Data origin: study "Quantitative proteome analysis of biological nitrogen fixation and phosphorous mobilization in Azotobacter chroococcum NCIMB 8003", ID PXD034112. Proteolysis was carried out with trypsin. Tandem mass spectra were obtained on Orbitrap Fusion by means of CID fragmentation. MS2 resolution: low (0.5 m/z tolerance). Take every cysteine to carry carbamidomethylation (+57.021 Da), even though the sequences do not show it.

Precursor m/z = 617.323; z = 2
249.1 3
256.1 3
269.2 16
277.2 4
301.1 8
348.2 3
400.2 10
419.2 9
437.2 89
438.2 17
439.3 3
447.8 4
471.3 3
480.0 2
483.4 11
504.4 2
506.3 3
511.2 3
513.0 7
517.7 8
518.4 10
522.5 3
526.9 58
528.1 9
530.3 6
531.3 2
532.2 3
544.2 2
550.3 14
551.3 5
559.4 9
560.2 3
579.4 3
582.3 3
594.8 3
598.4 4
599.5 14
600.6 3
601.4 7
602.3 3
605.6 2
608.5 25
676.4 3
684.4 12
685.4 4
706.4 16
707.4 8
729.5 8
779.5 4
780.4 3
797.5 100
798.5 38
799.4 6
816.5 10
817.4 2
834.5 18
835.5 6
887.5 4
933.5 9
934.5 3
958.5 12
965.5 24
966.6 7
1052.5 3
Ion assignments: y2 = 269.2, y4 = 437.2, y5 = 550.3, y6 = 706.4, y7 = 834.5, y8 = 933.5, b3 = 301.1, b4 = 400.2, b6 = 684.4, b7 = 797.5, b9 = 965.5, b9^2 = 483.4, b10 = 1052.5, b10^2 = 526.9, y4-18 = 419.2, y7-18 = 816.5, b5-17 = 511.2, b7-18 = 779.5, p-18^2 = 608.5, y4 13C = 438.2, y5 13C = 551.3, b6 13C = 685.4, y6 13C = 707.4, b7 13C = 798.5, y7 13C = 835.5, y8 13C = 934.5, b9 13C = 966.6
Interpretation: DGQVQRLPASY (confident)
Modifications: none | Elemental formula: C53H84N16O18 | Calculated monoisotopic mass: 1232.6149 Da | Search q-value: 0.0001 | Observed mass: 1232.631 Da